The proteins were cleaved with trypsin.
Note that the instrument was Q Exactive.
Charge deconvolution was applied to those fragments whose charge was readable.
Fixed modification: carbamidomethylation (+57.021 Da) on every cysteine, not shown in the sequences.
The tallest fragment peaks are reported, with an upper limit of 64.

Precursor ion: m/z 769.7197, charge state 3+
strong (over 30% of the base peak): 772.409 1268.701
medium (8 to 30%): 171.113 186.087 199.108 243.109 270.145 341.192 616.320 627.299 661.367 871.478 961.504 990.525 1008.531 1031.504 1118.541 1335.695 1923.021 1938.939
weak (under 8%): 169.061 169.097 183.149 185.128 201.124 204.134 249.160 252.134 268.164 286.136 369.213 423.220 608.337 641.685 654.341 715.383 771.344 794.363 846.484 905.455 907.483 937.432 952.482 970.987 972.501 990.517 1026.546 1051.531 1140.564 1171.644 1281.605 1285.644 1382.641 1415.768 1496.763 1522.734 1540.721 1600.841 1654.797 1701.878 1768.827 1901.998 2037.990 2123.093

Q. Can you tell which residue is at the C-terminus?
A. K = lysine.

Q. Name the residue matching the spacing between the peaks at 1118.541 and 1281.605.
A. The interval measures 163.064 and matches tyrosine (Y), residue mass 163.063.

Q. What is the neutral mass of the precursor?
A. From (m/z − 1.00728) × 3 we get 2306.137 Da.

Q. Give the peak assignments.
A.
204.134: y2
341.192: y3
616.320: y5
715.383: y6
772.409: y7
871.478: y8
1031.504: y9
1118.541: y10
1281.605: y11
1382.641: y12
1540.721: y14
1768.827: y16
1938.939: y18
2037.990: y19
199.108: b2
270.145: b3
369.213: b4
654.341: b7
1026.546: b11
252.134: b3-H2O
907.483: b10-H2O
1008.531: b11-H2O
171.113: a2
169.097: PA internal
268.164: PAV internal

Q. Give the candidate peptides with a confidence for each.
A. TPAVGIDLGTTYSCVGVFQHGK [near certain]

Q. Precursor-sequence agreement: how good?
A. The calculated m/z comes out at 769.7194, for an error of +0.3 ppm.